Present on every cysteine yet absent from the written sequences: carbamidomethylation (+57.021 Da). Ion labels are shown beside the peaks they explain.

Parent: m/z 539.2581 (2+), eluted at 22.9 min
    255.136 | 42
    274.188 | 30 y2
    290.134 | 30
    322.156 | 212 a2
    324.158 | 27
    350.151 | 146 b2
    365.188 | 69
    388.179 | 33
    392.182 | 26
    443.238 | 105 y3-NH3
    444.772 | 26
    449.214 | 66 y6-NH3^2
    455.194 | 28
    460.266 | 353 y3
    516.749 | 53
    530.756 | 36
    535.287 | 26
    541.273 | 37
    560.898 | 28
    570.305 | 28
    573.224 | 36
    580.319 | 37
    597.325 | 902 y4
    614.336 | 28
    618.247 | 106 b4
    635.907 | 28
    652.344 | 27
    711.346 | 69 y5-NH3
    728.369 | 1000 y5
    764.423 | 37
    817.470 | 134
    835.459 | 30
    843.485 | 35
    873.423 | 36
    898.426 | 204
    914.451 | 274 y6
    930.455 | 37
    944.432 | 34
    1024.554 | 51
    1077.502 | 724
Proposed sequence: YWMHWVR
Reliability: high
Calculated monoisotopic mass: 1076.5014 Da
Precursor mass error: +0.2 ppm
Explained intensity: 62%
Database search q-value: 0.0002
Protein: Immunoglobulin heavy variable 3-74 (IGHV3-74, A0A0B4J1X5)
Location: 51-57
Observed mass: 1076.502 Da

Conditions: The sample analysed here came from Homo sapiens. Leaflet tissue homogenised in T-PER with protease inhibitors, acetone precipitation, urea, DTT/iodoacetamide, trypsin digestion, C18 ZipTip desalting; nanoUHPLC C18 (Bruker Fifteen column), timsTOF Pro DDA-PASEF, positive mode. Protein cleavage by trypsin.